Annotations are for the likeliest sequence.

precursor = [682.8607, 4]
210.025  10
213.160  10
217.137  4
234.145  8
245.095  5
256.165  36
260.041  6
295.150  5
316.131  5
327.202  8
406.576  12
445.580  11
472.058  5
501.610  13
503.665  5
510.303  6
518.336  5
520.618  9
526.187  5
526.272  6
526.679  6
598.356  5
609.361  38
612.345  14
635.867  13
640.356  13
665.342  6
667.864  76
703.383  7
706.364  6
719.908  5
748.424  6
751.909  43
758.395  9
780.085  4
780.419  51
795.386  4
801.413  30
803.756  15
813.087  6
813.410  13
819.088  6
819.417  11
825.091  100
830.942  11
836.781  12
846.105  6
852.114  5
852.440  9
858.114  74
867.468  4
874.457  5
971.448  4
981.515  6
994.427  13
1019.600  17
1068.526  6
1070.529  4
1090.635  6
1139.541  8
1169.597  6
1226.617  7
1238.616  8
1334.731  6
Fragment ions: 234.145 is y2; 598.356 is y6; 1019.600 is y10; 510.303 is y10++; 1090.635 is y11; 1334.731 is y13; 667.864 is y13++; 445.580 is y13+++; 703.383 is y14++; 751.909 is y15++; 501.610 is y15+++; 780.419 is y16++; 520.618 is y16+++; 830.942 is y17++; 874.457 is y18++; 706.364 is y22+++; 758.395 is y23+++; 801.413 is y24+++; 825.091 is y25+++; 858.114 is y26+++; 256.165 is b2; 327.202 is b3; 612.345 is b5; 867.468 is b8; 981.515 is b9; 1169.597 is b11; 1226.617 is b12; 635.867 is y13-CH4SO++; 719.908 is y15-CH4SO++; 748.424 is y16-CH4SO++; 245.095 is int. PM(+15.99); 316.131 is int. APM(+15.99)
Interpretation: (+43.01)-IVAERPGTNSTGPAPM(+15.99)APPRAPGPLSK
P(correct): 0.55
Other contenders: another sequence or form (0.45)

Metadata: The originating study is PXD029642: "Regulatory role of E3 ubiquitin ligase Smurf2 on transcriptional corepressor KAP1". Material from Homo sapiens was analysed. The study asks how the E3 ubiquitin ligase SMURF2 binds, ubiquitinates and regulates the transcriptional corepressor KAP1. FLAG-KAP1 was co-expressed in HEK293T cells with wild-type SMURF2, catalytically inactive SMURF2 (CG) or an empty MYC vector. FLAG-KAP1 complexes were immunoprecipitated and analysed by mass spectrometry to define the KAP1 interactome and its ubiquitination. HEK293T cells co-transfected (PEI); NP-40 lysis; anti-FLAG (or anti-MYC) immunoprecipitation; urea elution; LC-MS/MS on Q Exactive; Proteome Discoverer searches including GlyGly (ubiquitin remnant) and phospho modifications. Experimental condition: strain: HEK293T; material: cells; genotype: FLAG-KAP1 overexpression. enzyme=trypsin. Peptides were fragmented with HCD and the spectra were recorded on Q Exactive.